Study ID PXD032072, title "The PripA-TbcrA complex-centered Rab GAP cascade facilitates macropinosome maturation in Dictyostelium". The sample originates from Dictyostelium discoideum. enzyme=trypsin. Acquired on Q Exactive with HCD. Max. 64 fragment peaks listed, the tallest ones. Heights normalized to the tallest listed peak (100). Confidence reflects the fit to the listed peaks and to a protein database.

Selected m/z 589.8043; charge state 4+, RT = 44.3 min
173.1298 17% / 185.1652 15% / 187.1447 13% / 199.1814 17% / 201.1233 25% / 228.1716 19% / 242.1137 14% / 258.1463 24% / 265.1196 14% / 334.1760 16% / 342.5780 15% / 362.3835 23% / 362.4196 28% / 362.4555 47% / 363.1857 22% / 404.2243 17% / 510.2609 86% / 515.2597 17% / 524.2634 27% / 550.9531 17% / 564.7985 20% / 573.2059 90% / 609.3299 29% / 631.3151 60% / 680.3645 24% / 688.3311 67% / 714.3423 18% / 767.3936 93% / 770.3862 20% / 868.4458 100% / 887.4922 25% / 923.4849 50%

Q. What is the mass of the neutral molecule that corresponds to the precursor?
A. Subtract 1.00728 from the m/z and multiply the result by 4: 2355.188 Da.

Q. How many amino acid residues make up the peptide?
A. Residue count: 21.

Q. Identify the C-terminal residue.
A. Lysine, symbol K.

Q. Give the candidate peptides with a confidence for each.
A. EKAHHETITVDNITSAVFSEK (99%)

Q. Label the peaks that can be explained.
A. 868.45 -> y8, 767.39 -> y7, 510.26 -> y4, 688.33 -> b12(2+), 631.32 -> b11(2+), 609.33 -> y5, 524.26 -> b9(2+), 201.12 -> TV internal, 258.15 -> b2, 680.36 -> y6, 363.19 -> y3, 564.80 -> b10-H2O(2+), 714.34 -> b6-H2O, 515.26 -> b9-H2O(2+), 173.13 -> TV-CO internal, 334.18 -> VFS internal